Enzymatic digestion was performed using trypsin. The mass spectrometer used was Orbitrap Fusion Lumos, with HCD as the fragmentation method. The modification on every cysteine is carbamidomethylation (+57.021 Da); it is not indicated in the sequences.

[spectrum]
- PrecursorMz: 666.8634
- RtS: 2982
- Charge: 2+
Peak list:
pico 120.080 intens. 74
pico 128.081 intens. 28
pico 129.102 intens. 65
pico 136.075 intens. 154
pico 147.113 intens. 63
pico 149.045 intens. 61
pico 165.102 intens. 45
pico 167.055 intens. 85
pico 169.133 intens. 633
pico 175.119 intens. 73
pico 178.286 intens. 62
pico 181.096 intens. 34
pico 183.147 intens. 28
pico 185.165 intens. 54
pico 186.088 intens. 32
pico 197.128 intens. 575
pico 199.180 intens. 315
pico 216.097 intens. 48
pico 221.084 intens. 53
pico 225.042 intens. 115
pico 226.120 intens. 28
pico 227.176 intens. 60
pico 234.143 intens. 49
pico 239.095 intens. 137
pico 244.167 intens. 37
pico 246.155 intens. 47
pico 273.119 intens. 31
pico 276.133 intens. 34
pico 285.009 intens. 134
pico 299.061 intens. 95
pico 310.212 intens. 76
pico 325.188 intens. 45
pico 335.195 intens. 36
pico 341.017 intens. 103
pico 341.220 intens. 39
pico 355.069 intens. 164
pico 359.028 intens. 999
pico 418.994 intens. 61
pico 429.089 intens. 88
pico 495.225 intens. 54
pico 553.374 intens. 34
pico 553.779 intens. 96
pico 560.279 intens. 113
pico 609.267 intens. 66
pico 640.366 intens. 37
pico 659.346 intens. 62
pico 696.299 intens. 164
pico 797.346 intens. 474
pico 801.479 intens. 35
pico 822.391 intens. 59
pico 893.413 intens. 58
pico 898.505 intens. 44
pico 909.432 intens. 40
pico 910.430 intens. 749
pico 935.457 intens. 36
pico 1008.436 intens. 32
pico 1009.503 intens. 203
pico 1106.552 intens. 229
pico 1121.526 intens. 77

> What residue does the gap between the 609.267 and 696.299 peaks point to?
It works out to 87.032, which fits serine (S) (residue mass 87.032).

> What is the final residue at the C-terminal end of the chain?
Lysine, written K.

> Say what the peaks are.
y1 at 147.113 | y2 at 234.143 | y3 at 335.195 | y4 at 495.225 | y5 at 609.267 | y6 at 696.299 | y7 at 797.346 | y8 at 910.430 | y9 at 1009.503 | y10 at 1106.552 | y10^2 at 553.779 | b2 at 227.176 | y1-18 at 129.102 | a2 at 199.180 | int(IPV) at 310.212

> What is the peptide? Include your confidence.
LIPVITSNCTSK
Confidence: confident, 99%